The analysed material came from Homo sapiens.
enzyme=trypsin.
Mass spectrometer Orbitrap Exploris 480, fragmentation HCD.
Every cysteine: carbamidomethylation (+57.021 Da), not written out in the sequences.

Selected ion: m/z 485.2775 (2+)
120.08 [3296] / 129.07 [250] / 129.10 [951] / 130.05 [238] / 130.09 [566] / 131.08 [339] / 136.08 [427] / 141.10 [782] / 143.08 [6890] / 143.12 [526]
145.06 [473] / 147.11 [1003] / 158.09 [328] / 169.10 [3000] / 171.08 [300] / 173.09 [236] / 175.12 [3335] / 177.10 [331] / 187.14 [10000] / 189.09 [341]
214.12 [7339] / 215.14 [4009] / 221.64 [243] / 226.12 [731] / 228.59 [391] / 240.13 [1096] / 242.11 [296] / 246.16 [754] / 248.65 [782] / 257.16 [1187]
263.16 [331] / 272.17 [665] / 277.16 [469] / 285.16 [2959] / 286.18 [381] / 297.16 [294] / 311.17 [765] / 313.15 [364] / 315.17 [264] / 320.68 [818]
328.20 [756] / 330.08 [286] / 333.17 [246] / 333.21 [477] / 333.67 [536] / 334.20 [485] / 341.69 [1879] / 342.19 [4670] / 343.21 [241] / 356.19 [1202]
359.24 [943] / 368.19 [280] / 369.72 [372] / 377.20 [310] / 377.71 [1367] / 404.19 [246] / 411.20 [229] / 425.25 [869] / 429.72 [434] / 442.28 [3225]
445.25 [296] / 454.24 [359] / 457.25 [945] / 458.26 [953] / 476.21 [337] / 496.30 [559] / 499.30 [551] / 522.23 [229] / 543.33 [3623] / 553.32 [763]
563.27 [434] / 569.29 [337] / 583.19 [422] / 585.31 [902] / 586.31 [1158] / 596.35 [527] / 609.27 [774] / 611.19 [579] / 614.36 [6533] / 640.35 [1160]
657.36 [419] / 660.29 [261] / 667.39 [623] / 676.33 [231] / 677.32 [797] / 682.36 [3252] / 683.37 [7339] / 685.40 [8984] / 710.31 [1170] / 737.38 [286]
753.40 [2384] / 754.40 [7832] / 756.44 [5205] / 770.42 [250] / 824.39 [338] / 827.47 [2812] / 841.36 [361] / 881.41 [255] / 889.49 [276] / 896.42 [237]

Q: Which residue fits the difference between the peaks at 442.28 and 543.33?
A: The match is threonine (T): gap 101.05, residue mass 101.05.

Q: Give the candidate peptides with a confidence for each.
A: AAAAAATPAVR
Confidence: near certain, 99%
Alternatives: nothing close

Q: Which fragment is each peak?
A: y1 +R = 175.12; y4 +PAV = 442.28; y5 +T = 543.33; y6 +A = 614.36; y7 +A = 685.40; y8 +A = 756.44; y9 +A = 827.47; b2 +AA = 143.08; b3 +A = 214.12; b4 +A = 285.16; b5 +A = 356.19; y1-NH3 = 158.09; y2-NH3 = 257.16; y3-NH3 = 328.20; y4-NH3 = 425.25; y5-H2O^2 = 263.16; y6-H2O = 596.35; y7-H2O = 667.39; y7-H2O^2 = 334.20; y8-H2O^2 = 369.72; int. PA-CO = 141.10; int. PA = 169.10; int. AT = 173.09; int. AAAT = 315.17

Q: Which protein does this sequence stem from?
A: Polyadenylate-binding protein 1 (PABPC1, P11940), residues 496 to 506; it is shared, with other genes numbering 1.

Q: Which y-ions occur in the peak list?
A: y1, y4, y5, y6, y7, y8 and y9.